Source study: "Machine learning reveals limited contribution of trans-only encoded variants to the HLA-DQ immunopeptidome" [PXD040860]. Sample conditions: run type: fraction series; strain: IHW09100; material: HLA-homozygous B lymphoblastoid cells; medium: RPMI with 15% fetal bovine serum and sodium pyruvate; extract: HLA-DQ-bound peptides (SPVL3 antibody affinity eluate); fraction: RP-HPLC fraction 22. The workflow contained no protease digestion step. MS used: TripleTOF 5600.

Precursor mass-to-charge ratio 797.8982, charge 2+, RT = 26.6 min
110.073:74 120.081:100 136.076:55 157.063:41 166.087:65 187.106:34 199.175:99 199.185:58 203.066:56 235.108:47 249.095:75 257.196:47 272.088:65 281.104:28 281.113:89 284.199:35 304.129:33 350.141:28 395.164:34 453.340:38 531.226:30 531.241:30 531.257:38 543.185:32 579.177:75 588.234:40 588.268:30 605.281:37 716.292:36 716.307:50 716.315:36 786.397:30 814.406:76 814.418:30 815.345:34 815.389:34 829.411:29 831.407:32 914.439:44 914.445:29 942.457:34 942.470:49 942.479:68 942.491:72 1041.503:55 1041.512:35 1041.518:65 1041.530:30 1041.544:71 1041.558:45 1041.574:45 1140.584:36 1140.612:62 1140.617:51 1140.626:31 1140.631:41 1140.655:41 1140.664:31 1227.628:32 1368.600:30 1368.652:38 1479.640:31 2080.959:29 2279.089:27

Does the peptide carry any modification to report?
Nope.

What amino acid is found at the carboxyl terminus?
It is phenylalanine (F).

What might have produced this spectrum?
ILGYTEHQVVSSDF
Confidence in the match: high, 99%

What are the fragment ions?
166.087 y1, 281.113 y2, 1368.600 y12, 284.199 b3, 814.406 b7, 942.470 b8, 1041.530 b9, 1140.612 b10, 1227.628 b11, 350.141 y3-H2O, 199.185 a2, 395.164 int(EHQ), 531.226 int(YTEH), 110.073 imm. H, 120.081 imm. F, 136.076 imm. Y

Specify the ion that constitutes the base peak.
Identity of m/z 120.081: imm. F - the immonium ion of phenylalanine.